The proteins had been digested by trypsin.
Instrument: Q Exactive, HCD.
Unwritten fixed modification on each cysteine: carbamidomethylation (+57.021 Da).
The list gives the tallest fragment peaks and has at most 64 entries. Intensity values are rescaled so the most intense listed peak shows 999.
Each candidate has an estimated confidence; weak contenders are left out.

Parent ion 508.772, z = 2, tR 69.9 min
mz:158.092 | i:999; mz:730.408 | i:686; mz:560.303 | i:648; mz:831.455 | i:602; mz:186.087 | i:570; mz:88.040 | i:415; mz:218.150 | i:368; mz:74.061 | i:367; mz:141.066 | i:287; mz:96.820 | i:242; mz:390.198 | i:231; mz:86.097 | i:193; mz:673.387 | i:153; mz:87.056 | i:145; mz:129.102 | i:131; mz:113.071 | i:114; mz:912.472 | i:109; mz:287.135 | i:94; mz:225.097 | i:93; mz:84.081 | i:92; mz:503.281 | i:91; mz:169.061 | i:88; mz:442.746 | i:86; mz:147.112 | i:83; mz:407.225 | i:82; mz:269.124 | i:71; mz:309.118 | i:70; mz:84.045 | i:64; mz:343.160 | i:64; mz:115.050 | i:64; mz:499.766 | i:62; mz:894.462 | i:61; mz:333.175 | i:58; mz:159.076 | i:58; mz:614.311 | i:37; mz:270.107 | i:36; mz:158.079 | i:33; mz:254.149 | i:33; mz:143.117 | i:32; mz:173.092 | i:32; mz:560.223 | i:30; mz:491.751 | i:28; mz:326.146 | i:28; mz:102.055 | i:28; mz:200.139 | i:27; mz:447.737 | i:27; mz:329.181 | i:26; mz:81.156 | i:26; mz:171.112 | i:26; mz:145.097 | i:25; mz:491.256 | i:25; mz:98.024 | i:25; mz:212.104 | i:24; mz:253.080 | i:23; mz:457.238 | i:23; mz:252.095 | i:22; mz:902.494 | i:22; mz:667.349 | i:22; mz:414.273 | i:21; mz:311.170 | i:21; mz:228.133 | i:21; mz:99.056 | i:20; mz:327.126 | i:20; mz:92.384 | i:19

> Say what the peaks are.
y1 +K 147.112
y2 +A 218.150
y3 +D 333.175
y4 +G 390.198
y5 +L 503.281
y6 +G 560.303
y7 +L 673.387
y8 +G 730.408
y9 +T 831.455
y10 +A 902.494
b2 +NA 186.087
b3 +T 287.135
b5 +GL 457.238
y1-H2O 129.102
y2-H2O 200.139
y9-H2O^2+ 407.225
y10-H2O^2+ 442.746
b2-NH3 169.061
b3-H2O 269.124
b3-NH3 270.107
b4-H2O 326.146
b4-NH3 327.126
a1 87.056
a2 158.092
parent-H2O^2+ 499.766
internal-TG-H2O 141.066
internal-GL-CO 143.117
internal-AT-CO 145.097
internal-TG 159.076
internal-GL 171.112
internal-AT 173.092
internal-GLG 228.133
internal-TGLG 329.181
internal-GLGD 343.160
imm T 74.061
imm K-NH3 84.081
imm L/I 86.097
imm D 88.040

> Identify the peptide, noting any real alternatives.
NATGLGLGDAK 0.99

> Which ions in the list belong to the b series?
b2, b3 and b5.

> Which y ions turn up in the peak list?
y1, y2, y3, y4, y5, y6, y7, y8, y9 and y10.